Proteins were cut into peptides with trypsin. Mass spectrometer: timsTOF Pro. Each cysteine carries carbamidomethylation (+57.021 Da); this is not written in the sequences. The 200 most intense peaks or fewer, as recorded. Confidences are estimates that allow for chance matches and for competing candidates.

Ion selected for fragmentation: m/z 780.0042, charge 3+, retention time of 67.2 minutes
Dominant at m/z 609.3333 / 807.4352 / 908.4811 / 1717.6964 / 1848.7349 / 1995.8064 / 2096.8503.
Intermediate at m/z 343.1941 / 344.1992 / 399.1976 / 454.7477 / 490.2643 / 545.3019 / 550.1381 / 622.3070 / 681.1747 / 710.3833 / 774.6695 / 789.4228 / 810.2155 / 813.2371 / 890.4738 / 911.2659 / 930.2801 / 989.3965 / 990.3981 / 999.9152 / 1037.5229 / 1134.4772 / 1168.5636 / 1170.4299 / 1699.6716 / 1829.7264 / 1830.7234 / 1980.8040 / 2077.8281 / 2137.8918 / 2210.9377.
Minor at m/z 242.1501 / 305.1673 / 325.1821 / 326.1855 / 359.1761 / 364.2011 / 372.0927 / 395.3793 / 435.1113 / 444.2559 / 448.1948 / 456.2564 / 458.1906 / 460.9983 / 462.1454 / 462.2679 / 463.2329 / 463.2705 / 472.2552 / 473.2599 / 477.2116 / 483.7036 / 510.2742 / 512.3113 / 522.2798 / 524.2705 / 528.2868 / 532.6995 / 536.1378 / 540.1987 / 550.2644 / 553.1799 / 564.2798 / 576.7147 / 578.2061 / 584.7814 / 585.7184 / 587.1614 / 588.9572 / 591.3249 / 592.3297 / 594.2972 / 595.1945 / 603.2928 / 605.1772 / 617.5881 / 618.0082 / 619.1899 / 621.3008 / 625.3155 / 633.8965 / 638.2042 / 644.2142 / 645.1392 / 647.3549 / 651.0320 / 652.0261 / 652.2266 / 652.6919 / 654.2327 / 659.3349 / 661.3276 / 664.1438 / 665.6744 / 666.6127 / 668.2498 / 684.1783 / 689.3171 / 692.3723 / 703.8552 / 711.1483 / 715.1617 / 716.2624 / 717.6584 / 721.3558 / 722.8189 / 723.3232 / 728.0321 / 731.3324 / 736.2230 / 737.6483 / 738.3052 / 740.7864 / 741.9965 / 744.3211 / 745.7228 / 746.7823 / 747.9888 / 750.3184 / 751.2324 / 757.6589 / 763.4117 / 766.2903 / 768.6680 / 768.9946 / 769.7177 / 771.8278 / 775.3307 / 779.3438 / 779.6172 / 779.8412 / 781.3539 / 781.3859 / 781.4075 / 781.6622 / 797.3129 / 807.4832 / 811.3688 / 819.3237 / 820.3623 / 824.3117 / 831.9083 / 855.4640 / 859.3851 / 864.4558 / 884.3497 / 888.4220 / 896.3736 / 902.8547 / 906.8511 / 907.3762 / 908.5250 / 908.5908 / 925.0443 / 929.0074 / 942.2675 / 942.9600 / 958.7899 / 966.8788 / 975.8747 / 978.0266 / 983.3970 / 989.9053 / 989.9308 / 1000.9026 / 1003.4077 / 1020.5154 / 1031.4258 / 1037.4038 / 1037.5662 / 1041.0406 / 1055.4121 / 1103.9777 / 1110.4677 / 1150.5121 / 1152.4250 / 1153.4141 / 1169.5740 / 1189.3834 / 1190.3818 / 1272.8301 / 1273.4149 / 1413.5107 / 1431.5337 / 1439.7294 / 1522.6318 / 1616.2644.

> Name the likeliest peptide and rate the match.
AGLTFMCNCDMETPTPLDHK
How sure: 99%

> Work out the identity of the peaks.
807.4352 y7, 2096.8503 y17, 1995.8064 y16, 1848.7349 y15, 609.3333 y5, 908.4811 y8, 1717.6964 y14, 1170.4299 b10, 1699.6716 y14-H2O, 710.3833 y6, 1037.5229 y9, 890.4738 y8-H2O, 550.1381 CNCD internal, 789.4228 y7-H2O, 1168.5636 y10, 454.7477 y8++, 399.1976 y3, 989.3965 y16-H2O++, 490.2643 b5, 343.1941 b4, 692.3723 y6-H2O, 435.1113 CNC internal, 524.2705 PTPLD internal, 472.2552 b5-H2O, 1055.4121 b9, 242.1501 b3, 621.3008 b6, 325.1821 b4-H2O, 1037.4038 b9-H2O, 591.3249 y5-H2O, 603.2928 b6-H2O, 661.3276 PTPLDH internal, 462.2679 a5, 1153.4141 b10-NH3, 473.2599 b5-H2O isotope, 1169.5740 y10 isotope, 305.1673 y5++, 584.7814 y10++, 1152.4250 b10-H2O, 326.1855 b4-H2O isotope, 989.9053 y16-H2O++ isotope

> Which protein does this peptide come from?
Complement component 4 (A0A8C1ZHZ7, Cyprinus carpio), residues 636 to 655; the same sequence is also encoded elsewhere (other genes: 6).